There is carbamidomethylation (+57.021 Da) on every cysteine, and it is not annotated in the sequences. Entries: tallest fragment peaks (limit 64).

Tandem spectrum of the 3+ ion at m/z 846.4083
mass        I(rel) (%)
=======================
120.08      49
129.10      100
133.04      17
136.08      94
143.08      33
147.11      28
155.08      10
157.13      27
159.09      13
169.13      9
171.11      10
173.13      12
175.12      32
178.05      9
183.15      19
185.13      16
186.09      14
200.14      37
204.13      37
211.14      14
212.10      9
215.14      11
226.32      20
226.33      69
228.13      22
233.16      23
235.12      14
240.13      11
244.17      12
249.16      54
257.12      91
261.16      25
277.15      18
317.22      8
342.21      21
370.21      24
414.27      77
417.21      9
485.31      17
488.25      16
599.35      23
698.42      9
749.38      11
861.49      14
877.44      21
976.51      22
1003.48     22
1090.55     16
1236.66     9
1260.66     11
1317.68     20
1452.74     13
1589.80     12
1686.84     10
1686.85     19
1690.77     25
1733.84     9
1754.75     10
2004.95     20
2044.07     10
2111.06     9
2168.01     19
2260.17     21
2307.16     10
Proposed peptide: AANLYACSPHSEFLDYVNAPIGK, probability 99%
Modifications: only the fixed ones; Share of listed intensity explained: 64%; Backbone bonds with an ion: 17 of 22; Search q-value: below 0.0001; From protein: Hydroxyacid-oxoacid transhydrogenase, mitochondrial (Adhfe1, Q4QQW3); Position in protein: 148-170; Species: Rattus norvegicus; Measured neutral mass: 2536.203 Da
Marked peaks:
- y1, 147.11
- y2, 204.13
- y3, 317.22
- y4, 414.27
- y5, 485.31
- y6, 599.35
- y7, 698.42
- y8, 861.49
- y9, 976.51
- y11, 1236.66
- y13, 1452.74
- y14, 1589.80
- y15, 1686.85
- y18, 2004.95
- y19, 2168.01
- b2, 143.08
- b3, 257.12
- b4, 370.21
- y1-H2O, 129.10
- a4, 342.21
- int IG, 171.11
- int PI-CO, 183.15
- int AN, 186.09
- int NL-CO, 200.14
- int PI, 211.14
- int NL, 228.13
- int PH, 235.12
- int LY-CO, 249.16
- int LY, 277.15
- immonium F, 120.08
- immonium C(cam), 133.04
- immonium Y, 136.08
Further peaks fit a co-eluting peptide: LFIGGLNVQTSESGLR (2+), giving y1 175.12, b2 261.16, y7 749.38, y8 877.44, y10 1090.55, y12 1260.66, y13 1317.68

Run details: The analysed material came from Rattus norvegicus. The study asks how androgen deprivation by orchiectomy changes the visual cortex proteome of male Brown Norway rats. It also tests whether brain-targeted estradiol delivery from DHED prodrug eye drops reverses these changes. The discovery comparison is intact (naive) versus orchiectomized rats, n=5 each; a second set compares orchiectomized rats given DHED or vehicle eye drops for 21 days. Digestion of the proteins employed trypsin. Spectrometer: Orbitrap Exploris 480.